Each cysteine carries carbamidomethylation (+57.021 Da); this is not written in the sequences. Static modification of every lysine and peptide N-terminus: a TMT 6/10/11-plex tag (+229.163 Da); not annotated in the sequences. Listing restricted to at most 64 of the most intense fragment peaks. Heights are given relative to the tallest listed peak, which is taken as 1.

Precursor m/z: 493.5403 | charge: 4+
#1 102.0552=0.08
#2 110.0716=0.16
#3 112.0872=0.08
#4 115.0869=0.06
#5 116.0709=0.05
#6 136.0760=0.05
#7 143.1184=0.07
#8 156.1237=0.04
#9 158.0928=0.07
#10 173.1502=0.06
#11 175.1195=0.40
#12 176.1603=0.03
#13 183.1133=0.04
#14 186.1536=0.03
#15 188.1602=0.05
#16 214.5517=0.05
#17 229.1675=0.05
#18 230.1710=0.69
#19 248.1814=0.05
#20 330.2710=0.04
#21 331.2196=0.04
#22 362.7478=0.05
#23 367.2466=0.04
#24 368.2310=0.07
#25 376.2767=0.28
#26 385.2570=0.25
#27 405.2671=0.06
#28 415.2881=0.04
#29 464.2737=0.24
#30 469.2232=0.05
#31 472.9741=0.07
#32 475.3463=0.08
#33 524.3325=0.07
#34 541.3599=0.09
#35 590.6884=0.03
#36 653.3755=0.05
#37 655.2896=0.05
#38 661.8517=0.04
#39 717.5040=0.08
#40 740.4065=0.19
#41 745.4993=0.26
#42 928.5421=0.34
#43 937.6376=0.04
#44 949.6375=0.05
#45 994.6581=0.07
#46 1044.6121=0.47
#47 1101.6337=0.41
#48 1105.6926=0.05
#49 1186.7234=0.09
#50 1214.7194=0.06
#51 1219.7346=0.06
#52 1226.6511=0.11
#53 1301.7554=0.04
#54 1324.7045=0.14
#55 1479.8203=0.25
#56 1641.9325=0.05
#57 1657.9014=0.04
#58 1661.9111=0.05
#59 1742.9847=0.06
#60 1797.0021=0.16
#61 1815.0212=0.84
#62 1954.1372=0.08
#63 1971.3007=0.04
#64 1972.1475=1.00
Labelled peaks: 175.1195: y1 +R, 385.2570: y3 +PL, 541.3599: y4 +R, 464.2737: y8++, 1226.6511: y11 +PSD, 331.2196: b1 +T, 745.4993: b3 +GK, 1044.6121: b6 +PSD, 1101.6337: b7 +G, 1214.7194: b8 +L, 1301.7554: b9 +S, 158.0928: y1-NH3, 367.2466: y3-H2O, 368.2310: y3-NH3, 524.3325: y4-NH3, 653.3755: y5-NH3, 740.4065: y6-NH3, 717.5040: a3, 1186.7234: a8, 102.0552: Imm-E, 112.0872: Imm-R-NH3, 230.1710: tag ion
Interpretation: TGKPSDGLSERPLR [99%]
Chemical formula: C79[13C]8H149N23[15N]2O26; Precursor error: +0.3 ppm; Backbone bonds with an ion: 9 of 13; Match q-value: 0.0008; From protein: Inactive histone-lysine N-methyltransferase 2E (KMT2E, Q8IZD2); Neutral mass: 1970.132 Da; Residues the ladder does not order: G2-K3, P4-D6, P12-L13

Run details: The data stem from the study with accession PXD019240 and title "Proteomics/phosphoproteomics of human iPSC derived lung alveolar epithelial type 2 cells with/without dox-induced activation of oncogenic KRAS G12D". Organism of origin: Homo sapiens. Enzyme used for proteolysis: trypsin. The experiment used Q Exactive HF-X as its mass spectrometer. Multiply charged fragments may be listed at their singly charged m/z, since the data were charge-deconvoluted.